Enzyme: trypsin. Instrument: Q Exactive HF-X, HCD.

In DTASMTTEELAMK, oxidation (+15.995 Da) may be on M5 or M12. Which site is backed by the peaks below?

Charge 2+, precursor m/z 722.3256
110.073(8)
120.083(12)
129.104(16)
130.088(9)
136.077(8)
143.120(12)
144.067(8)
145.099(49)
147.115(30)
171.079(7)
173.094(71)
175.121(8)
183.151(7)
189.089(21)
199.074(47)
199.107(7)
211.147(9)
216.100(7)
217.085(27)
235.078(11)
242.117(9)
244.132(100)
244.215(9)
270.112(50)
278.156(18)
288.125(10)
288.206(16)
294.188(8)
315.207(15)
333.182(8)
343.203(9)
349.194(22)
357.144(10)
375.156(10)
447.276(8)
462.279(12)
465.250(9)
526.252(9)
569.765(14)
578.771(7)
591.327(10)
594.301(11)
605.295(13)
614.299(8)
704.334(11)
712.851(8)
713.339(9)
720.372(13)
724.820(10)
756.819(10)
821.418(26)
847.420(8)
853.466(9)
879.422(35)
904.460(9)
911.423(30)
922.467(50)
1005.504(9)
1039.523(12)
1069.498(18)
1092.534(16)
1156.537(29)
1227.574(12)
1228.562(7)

The modified site is M5, giving DTASM[Oxidation]TTEELAMK. Ion(s) y3 at 349.194, y7 at 821.418 and y8 at 922.467: match for M5, no match for M12.

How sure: strong
Peak annotations: y1-H2O = 129.104 | y1-NH3 = 130.088 | int(TA-CO) = 145.099 | y1 = 147.115 | int(TA) = 173.094 | a2 = 189.089 | b2-H2O = 199.074 | b2 = 217.085 | int(SM[Oxidation]) = 235.078 | b3-H2O = 270.112 | y2 = 278.156 | b3 = 288.125 | y3 = 349.194 | b4-H2O = 357.144 | b4 = 375.156 | y4 = 462.279 | y9-H2O(2+) = 526.252 | y10-H2O(2+) = 569.765 | y10(2+) = 578.771 | y5 = 591.327 | y6 = 720.372 | y7 = 821.418 | y8-H2O = 904.460 | y8 = 922.467 | y9-CH4SO = 1005.504 | y9 = 1069.498 | y10-CH4SO = 1092.534 | y10 = 1156.537 | y11 = 1227.574